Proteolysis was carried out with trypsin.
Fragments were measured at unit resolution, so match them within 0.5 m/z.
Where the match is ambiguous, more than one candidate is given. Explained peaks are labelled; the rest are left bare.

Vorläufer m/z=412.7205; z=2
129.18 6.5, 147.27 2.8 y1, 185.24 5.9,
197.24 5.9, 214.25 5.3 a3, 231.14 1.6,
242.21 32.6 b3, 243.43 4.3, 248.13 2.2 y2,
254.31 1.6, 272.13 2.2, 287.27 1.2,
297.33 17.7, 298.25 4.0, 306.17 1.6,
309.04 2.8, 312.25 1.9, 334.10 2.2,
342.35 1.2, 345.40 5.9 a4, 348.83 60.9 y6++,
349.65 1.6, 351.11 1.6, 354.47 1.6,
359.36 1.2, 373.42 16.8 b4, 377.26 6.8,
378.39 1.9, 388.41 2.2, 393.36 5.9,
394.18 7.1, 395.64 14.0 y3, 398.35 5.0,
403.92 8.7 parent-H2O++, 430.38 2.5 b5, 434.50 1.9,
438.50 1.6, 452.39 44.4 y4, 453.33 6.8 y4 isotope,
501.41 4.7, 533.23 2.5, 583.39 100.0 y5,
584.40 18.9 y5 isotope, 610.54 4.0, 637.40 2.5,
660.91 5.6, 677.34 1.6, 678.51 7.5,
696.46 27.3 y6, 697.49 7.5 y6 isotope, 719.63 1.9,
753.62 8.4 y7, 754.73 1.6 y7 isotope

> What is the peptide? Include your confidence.
AGIMGFTK, firm, 99%

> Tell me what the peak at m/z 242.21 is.
The peak at m/z 242.21 comes from b3, that is, the first 3 residues (AGI), charge 1+.